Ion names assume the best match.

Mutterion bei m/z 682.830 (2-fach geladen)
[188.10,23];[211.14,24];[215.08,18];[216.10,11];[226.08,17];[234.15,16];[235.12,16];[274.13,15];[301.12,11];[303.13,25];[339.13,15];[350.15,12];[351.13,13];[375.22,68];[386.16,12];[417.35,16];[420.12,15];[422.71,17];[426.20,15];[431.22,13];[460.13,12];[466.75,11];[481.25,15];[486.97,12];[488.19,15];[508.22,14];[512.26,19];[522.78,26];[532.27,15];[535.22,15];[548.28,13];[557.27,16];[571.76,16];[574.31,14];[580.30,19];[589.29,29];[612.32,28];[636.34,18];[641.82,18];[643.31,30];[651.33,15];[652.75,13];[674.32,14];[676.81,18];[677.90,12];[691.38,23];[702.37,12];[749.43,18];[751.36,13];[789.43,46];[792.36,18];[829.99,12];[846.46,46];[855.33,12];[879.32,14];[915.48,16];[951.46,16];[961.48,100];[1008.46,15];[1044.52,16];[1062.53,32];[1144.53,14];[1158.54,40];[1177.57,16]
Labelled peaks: 303.13 b3+; 375.22 y3+; 481.25 y9++; 674.32 prec-NH3++; 789.43 y7+; 846.46 y8+; 961.48 y9+; 1044.52 y10-H2O+; 1062.53 y10+
Candidate peptides:
  TSNTN[+0.9840]GVDTVLDK (confidence 50%)

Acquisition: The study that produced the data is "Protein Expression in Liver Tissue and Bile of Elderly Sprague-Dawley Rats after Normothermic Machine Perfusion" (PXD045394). The sample under study is from Rattus norvegicus. Cleavage enzyme: trypsin. The instrument was impact II.